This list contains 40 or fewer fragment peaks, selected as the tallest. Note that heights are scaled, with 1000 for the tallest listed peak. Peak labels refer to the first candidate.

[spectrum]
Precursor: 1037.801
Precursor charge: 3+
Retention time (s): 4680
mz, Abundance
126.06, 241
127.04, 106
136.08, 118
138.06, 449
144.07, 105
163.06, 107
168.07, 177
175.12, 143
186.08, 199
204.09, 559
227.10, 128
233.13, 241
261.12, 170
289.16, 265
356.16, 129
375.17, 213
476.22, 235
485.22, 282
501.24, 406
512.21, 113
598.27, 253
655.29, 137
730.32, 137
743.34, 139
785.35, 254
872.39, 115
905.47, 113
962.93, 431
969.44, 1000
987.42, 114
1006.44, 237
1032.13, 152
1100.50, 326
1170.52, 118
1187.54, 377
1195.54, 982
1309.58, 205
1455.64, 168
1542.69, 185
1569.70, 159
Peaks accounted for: y1 +R 175.12; y2 +N 289.16; y4 +PD 501.24; y6 +NQ 743.34; y8 +PE 969.44; y8^2+ 485.22; y10 +PE 1195.54; y10^2+ 598.27; y11 +N 1309.58; y11^2+ 655.29; y13 +PY 1569.70; y13^2+ 785.35; y18^2+ 962.93; y19^2+ +S 1006.44; b2 +PY 261.12; b4 +SQ 476.22; b8 872.39; b9 +D 987.42; b10 +I 1100.50; b11 +S 1187.54; b16 1542.69; b11-NH3 1170.52; a2 233.13; p-NH3^3+ 1032.13; int PE 227.10; int PGGGS 356.16; int PYN 375.17; int PGNQD 512.21; imm(Y) 136.08
What it could be:
1. PYSQPGNQDISPGGGSPYNPEPENQPDNR: 0.99
Molecular formula: C131H191N39O50; Share of listed intensity explained: 76%; Bond coverage: 14 of 28; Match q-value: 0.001

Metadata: Sample source (organism): Bombyx mori. Sample conditions: extract: HILIC glycopeptide enrichment, trypsin in-solution digest. Digestion enzyme: trypsin. Fragmentation by HCD; spectra measured on Q Exactive HF.